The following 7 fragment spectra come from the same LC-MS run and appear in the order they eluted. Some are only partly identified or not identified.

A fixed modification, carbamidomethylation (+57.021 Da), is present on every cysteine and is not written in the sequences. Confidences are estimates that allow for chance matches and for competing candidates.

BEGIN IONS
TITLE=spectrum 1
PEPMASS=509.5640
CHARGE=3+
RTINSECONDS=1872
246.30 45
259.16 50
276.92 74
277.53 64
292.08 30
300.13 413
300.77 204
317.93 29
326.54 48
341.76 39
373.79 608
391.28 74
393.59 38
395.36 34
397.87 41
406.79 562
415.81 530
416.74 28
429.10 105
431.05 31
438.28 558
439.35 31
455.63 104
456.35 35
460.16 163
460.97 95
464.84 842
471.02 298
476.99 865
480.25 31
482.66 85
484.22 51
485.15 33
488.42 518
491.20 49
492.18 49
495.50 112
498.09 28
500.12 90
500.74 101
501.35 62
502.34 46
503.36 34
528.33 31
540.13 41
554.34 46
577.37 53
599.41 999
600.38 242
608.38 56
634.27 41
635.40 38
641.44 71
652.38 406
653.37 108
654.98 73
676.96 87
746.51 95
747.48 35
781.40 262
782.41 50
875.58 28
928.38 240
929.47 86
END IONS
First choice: LMIPSWM(+15.99)T(+79.97)PAQR [20%]; else LM(+15.99)IPSWMT(+79.97)PAQR [5%]
Identified fragments for the leading candidate:
m/z 476.99: precursor-H3PO4 3+
m/z 438.28: b7 2+
m/z 652.38: y5
m/z 471.02: y4
m/z 653.37: y5 isotope
m/z 429.10: b7-H2O 2+
m/z 676.96: b11 2+
m/z 554.34: y5-H3PO4
m/z 634.27: y5-H2O

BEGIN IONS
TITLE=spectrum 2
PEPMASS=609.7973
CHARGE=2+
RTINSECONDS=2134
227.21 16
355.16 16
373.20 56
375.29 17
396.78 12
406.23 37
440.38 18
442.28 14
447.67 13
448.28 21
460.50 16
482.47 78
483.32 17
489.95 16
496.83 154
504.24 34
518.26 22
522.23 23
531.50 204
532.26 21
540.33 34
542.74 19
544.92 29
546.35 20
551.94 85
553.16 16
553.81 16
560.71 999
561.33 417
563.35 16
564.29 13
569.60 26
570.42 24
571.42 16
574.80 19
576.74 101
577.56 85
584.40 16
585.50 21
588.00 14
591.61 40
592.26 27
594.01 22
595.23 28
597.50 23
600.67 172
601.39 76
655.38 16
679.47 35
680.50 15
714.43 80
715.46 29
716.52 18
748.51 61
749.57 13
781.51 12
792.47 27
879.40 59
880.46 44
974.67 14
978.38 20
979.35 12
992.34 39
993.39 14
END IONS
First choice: ILLSHDS(+79.97)PTR [98%]
PTMs: phosphorylation on S7; Protein match: Actin-binding Rho-activating protein (Abra, Q8BUZ1)
Identified fragments:
m/z 560.71: precursor-H3PO4 2+
m/z 600.67: precursor-H2O 2+
m/z 496.83: y8 2+
m/z 748.51: b7-H3PO4
m/z 879.40: y7
m/z 373.20: y3
m/z 992.34: y8
m/z 679.47: b6
m/z 540.33: y4
m/z 792.47: y6
m/z 522.23: y4-H2O
m/z 680.50: b6 isotope
m/z 993.39: y8 isotope
m/z 442.28: y4-H3PO4
m/z 749.57: b7-H3PO4 isotope
m/z 781.51: y7-H3PO4

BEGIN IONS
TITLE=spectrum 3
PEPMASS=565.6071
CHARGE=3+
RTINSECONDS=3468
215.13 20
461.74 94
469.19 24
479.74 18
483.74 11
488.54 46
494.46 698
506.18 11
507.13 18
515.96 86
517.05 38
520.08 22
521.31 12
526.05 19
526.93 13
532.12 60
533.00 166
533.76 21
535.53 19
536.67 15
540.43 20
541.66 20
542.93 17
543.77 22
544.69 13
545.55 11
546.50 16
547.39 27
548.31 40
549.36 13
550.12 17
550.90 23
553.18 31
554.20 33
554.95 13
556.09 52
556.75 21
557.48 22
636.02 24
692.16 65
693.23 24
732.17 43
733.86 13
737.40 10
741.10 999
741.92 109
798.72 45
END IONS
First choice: VDPIMSDVTPTS(+79.97)PKK [90%]; else VDPIMSDVTPT(+79.97)SPKK [5%]
PTMs: phosphorylation on S12; Protein match: Nascent polypeptide-associated complex subunit alpha, muscle-specific form (Naca, P70670)
Identified fragments for the leading candidate:
m/z 741.10: y13 2+
m/z 494.46: y13 3+
m/z 461.74: y13-H3PO4 3+
m/z 469.19: y8 2+
m/z 636.02: y11 2+
m/z 215.13: b2

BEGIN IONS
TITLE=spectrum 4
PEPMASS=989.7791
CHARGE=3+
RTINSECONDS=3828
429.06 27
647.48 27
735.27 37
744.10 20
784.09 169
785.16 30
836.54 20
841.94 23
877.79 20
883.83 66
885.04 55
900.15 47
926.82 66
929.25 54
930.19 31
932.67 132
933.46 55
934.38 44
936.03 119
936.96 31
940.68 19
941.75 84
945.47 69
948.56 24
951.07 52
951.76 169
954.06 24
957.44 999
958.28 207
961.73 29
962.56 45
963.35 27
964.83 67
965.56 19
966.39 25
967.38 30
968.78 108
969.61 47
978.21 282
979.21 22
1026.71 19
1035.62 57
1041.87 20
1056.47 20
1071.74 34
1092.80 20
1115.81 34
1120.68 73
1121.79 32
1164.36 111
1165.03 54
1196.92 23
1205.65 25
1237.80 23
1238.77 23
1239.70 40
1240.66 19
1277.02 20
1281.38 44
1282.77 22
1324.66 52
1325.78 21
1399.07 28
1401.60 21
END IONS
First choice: ATFSSM(+15.99)SGLDSVSDSGEGRGS(+79.97)PLREVSR [75%]; else ATFSSM(+15.99)SGLDSVSDS(+79.97)GEGRGSPLREVSR [15%]; else ATFSSM(+15.99)SGLDSVSDSGEGRGSPLREVS(+79.97)R [5%]
Protein match: LIM domain only 7 (Lmo7, A0AAQ4VMW3)
Identified fragments for the leading candidate:
m/z 957.44: precursor-H3PO4 3+
m/z 978.21: y18 2+
m/z 784.09: y14 2+
m/z 932.67: y26 3+
m/z 1164.36: y22 2+
m/z 1120.68: y21 2+
m/z 1035.62: y19 2+
m/z 1239.70: b24 2+
m/z 1071.74: y21-H3PO4 2+
m/z 1237.80: y23 2+
m/z 1401.60: b14

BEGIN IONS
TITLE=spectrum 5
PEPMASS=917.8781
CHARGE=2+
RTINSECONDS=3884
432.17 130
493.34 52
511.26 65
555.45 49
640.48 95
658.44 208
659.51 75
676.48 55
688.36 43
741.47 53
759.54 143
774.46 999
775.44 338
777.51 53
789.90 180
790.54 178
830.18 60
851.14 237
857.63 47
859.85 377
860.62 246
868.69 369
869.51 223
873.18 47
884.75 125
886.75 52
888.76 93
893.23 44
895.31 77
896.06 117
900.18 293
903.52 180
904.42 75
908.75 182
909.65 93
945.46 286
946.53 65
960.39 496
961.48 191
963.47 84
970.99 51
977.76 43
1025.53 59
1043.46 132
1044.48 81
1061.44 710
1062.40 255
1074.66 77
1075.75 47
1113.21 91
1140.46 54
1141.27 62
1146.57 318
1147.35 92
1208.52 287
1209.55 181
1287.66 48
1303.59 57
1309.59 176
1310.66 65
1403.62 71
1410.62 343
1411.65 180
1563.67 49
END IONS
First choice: ASS(+79.97)VTTFTGEPNMCPR [65%]; else AS(+79.97)SVTTFTGEPNMCPR [30%]
Protein match: Cysteine-rich protein 2 (Crip2, Q9DCT8)
Identified fragments for the leading candidate:
m/z 774.46: y6 or b7
m/z 1061.44: y9
m/z 960.39: y8
m/z 868.69: precursor-H3PO4 2+
m/z 1410.62: y12
m/z 1208.52: y10
m/z 1062.40: y9 isotope
m/z 961.48: y8 isotope
m/z 908.75: precursor-H2O 2+
m/z 1209.55: y10 isotope
m/z 903.52: y7
m/z 1411.65: y12 isotope
m/z 789.90: y14-H3PO4 2+
m/z 1309.59: y11
m/z 1043.46: b10-H2O or y9-H2O
m/z 432.17: y3
m/z 963.47: b10-H3PO4
m/z 1403.62: b13
m/z 1310.66: y11 isotope
m/z 676.48: b7-H3PO4
m/z 1140.46: b11-H2O
m/z 777.51: b8-H3PO4
m/z 1563.67: b14

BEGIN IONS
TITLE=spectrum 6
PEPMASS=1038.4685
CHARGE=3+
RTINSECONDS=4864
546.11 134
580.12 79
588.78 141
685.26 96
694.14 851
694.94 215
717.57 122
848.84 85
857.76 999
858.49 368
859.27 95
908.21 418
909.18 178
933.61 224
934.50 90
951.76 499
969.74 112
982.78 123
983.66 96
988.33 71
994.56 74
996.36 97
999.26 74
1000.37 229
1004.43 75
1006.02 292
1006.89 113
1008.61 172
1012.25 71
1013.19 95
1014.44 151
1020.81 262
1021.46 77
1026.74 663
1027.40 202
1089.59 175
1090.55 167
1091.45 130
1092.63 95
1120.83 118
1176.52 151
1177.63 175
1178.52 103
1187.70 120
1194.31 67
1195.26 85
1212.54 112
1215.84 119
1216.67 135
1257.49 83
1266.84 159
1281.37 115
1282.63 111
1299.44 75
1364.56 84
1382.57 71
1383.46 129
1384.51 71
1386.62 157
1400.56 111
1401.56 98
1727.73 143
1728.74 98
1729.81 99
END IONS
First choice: SNSVDTGPS(+79.97)SSLSTPTEPLSPTSSLGEERN [20%]; else SNS(+79.97)VDTGPSSSLSTPTEPLSPTSSLGEERN [20%]; else SNSVDTGPSS(+79.97)SLSTPTEPLSPTSSLGEERN [15%]; else SNSVDT(+79.97)GPSSSLSTPTEPLSPTSSLGEERN [10%]
Identified fragments for the leading candidate:
m/z 857.76: y16 2+
m/z 694.14: y13 2+
m/z 951.76: y18 2+
m/z 908.21: y17 2+
m/z 1006.02: precursor-H3PO4 3+
m/z 1089.59: y10
m/z 1386.62: y13
m/z 1176.52: y11
m/z 1727.73: b17
m/z 588.78: y11 2+
m/z 1383.46: b14-NH3
m/z 717.57: y6
m/z 1212.54: b12
m/z 969.74: b19 2+
m/z 1400.56: b14
m/z 1728.74: b17 isotope
m/z 1401.56: b14 isotope
m/z 1013.19: b20 2+
m/z 1364.56: b28-H3PO4 2+ or y27-H3PO4 2+
m/z 1299.44: b13
m/z 999.26: y19-H2O 2+
m/z 1384.51: b14-NH3 isotope
m/z 1012.25: b10
m/z 1382.57: b14-H2O
m/z 1194.31: b12-H2O

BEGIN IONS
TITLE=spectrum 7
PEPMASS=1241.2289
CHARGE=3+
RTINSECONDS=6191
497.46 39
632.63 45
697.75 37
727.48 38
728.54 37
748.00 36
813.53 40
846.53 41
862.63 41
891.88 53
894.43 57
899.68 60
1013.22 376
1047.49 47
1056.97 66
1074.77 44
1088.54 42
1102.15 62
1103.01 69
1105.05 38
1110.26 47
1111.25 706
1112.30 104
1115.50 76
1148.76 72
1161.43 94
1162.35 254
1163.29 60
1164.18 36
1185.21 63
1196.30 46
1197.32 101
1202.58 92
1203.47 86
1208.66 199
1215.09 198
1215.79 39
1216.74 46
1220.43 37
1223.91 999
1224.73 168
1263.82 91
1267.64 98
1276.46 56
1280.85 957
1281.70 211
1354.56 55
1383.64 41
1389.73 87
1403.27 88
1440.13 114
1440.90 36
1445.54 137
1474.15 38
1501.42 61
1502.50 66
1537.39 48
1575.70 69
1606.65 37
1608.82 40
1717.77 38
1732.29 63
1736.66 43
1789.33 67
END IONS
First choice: (-17.03)-QSSM(+15.99)DS(+79.97)EGNFNPQPVDTSNITIPEKLEYFINK [30%]; else (-17.03)-QSS(+79.97)M(+15.99)DSEGNFNPQPVDTSNITIPEKLEYFINK [30%]; else (-17.03)-QS(+79.97)SM(+15.99)DSEGNFNPQPVDTSNITIPEKLEYFINK [30%]
Protein match: Ryanodine receptor 2 (Ryr2, E9Q401)
Identified fragments for the leading candidate:
m/z 1223.91: y21 2+
m/z 1280.85: y22 2+ or y10
m/z 1111.25: y19 2+
m/z 1013.22: y17 2+
m/z 1162.35: b10
m/z 1208.66: precursor-H3PO4 3+
m/z 1215.09: y21-NH3 2+ or y21-H2O 2+
m/z 1440.13: y25 2+
m/z 1263.82: y10-NH3
m/z 1389.73: b25-H2O 2+
m/z 1502.50: b13 isotope
m/z 1501.42: b13
m/z 1163.29: b10 isotope
m/z 1276.46: b11
m/z 813.53: y6
m/z 748.00: y12 2+

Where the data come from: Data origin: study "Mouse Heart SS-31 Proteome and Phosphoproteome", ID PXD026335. In terms of species, the sample is from Mus musculus. The study asks how aging changes the heart proteome and phosphoproteome in mice, and whether the mitochondria-targeted peptide elamipretide (SS-31) reverses these changes. Hearts from young mice, old mice, and old mice treated with elamipretide for 8 weeks were analysed by label-free shotgun proteomics. Sample conditions: material: heart; extract: phosphopeptide enrichment (Fe-IMAC); method: LTQ Orbitrap Velos, CID ion trap MS/MS. The sample was digested using trypsin. Fragmentation: CID. Fragments were measured at unit resolution, so match them within 0.5 m/z.